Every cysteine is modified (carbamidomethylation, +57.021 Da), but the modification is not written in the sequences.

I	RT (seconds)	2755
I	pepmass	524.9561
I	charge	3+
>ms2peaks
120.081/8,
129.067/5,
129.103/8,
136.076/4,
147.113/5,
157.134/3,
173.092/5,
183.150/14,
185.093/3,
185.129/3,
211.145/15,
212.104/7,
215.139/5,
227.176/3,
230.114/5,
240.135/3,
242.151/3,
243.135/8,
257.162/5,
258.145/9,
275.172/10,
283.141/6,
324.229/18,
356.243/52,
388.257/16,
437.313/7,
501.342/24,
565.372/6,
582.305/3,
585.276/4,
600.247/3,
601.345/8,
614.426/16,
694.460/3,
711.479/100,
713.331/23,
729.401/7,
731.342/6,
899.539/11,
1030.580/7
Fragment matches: 147.113 y1 | 275.172 y2 | 388.257 y3 | 501.342 y4 | 614.426 y5 | 711.479 y6 | 356.243 y6 2+ | 899.539 y8 | 1030.580 y9 | 129.067 b2 | 230.114 b3 | 731.342 b8 | 129.103 y1-H2O | 257.162 y2-H2O | 258.145 y2-NH3 | 212.104 b3-H2O | 283.141 b4-H2O | 713.331 b8-H2O | 157.134 int AL-CO | 173.092 int AT | 183.150 int PL-CO | 185.129 int AL | 211.145 int PL | 215.139 int LE-CO | 227.176 int LL | 242.151 int LQ | 243.135 int LE | 324.229 int PLL | 437.313 int PLLL | 565.372 int PLLLQ
Best candidate: GATALEMGMPLLLQK
Certainty: confident, 99%
Mods: none
Calculated monoisotopic mass: 1571.8415 Da
Precursor error: +3.1 ppm
Share of listed intensity explained: 90%
Cleavages seen: 11 of 14
Protein: Telomere-associated protein RIF1 (RIF1, Q5UIP0)
Location: 203-217
Measured neutral mass: 1571.846 Da
Stretches of unproven order: G1-A2, A4-E6

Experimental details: The sample is from Homo sapiens. Digestion was done with trypsin. Fragment ions were generated by HCD.